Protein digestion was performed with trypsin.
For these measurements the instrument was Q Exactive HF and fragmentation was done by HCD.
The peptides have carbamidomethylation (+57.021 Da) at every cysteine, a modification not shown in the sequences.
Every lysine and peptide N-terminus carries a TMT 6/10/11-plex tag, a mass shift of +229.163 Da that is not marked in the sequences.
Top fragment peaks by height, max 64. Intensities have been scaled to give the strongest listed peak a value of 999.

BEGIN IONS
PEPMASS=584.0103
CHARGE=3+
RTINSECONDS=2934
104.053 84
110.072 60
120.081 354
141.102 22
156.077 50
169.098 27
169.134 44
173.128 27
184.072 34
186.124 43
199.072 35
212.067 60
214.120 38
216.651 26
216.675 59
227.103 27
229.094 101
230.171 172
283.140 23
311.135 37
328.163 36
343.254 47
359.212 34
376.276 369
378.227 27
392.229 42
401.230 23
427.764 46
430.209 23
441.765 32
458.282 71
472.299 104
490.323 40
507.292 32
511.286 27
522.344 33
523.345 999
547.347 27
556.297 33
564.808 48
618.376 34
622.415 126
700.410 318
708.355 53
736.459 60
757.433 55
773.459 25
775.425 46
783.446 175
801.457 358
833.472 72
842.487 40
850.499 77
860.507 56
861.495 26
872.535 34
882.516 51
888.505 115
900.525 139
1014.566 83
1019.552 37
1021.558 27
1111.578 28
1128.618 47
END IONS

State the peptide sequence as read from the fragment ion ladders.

A precursor at m/z 584.0103 with charge 3+ means a neutral mass of 1749.009 Da.

y ladder as read from the C-terminus, with water plus a proton (19.018) as the base:
y1 376.276: +357.258 = K(+229.16)
y2 523.345: +147.069 = F
y3 622.415: +99.070 = V
y4 736.459: +114.044 = N
y5 850.499: +114.040 = N
Step from the last y ion to MH+: 899.52 = a gap of unknown composition

b series from the N-terminal end, starting value H+ (1.007):
b1 359.212: +358.205 = E with the terminal +229.16
b2 472.299: +113.087 = L/I
b4 700.410: +228.111 = possibly D + L/I, or E + V, or M + P
b5 801.457: +101.047 = T
b6 900.525: +99.068 = V
b7 1014.566: +114.041 = N
b8 1128.618: +114.052 = N
Step from the last b ion to MH+ less water: 603.39 = a gap of unknown composition

Together the steps give EL[228.111 Da]TVNNVFK, with each open stretch written as its mass. L stands for leucine or isoleucine, which have the same mass.

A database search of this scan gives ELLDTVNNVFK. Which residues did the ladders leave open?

LD weighs 228.111, for the gap of 228.111.
The peptide's calculated mass is 1749.008 Da.

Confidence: 0.99
Fragment ions:
120.081 → imm(F)
186.124 → int VN-CO
214.120 → int VN
229.094 → int NN
230.171 → whole tag
328.163 → int VNN
359.212 → b1
376.276 → y1
472.299 → b2
523.345 → y2
622.415 → y3
700.410 → b4
736.459 → y4
773.459 → a5
783.446 → b5-H2O
801.457 → b5
833.472 → y5-NH3
850.499 → y5
872.535 → a6
882.516 → b6-H2O
900.525 → b6
1014.566 → b7
1111.578 → b8-NH3
1128.618 → b8